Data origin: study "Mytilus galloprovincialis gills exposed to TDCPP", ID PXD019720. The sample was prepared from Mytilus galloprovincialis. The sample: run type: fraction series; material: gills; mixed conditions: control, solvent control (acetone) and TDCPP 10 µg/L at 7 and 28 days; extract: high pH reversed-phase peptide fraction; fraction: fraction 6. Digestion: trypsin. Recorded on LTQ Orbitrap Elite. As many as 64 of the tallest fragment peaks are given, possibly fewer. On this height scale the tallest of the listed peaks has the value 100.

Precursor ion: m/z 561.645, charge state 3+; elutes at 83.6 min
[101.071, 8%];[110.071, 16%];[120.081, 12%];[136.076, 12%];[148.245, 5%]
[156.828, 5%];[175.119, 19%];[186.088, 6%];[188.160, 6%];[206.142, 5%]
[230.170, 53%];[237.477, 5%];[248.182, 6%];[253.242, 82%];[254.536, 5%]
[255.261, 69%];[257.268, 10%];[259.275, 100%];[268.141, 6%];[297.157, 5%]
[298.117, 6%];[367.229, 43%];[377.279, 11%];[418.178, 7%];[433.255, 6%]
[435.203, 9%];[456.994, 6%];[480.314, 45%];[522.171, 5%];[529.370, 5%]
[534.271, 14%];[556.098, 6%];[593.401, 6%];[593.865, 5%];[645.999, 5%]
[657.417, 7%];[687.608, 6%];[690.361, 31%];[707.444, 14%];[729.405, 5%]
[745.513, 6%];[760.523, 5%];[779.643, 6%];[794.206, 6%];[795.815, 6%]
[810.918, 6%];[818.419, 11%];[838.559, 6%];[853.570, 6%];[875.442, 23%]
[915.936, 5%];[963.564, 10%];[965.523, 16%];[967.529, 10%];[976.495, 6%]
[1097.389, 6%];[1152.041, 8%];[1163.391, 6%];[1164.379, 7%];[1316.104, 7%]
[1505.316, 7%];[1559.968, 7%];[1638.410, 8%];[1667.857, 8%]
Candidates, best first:
1. (+229.16)-HLLNTGQGVVMER [0.99]
Calculated monoisotopic mass: 1681.9137 Da | Bond coverage: 10 of 12 | From protein: NADH dehydrogenase (Ubiquinone) 1 alpha subcomplex subunit 10 (MGAL_10B001464, A0A8B6EMD6) | Residues: 177-189 | Measured neutral mass: 1681.913 Da
Annotated peaks:
y1+	175.119
y3+	435.203
y4+	534.271
y6+	690.361
y7+	818.419
y8+	875.442
y9+	976.495
b1+	367.229
b2+	480.314
b3+	593.401
b4+	707.444
b6++	433.255
y3-NH3+	418.178
immonium Q	101.071
immonium H	110.071
cleaved tag	230.170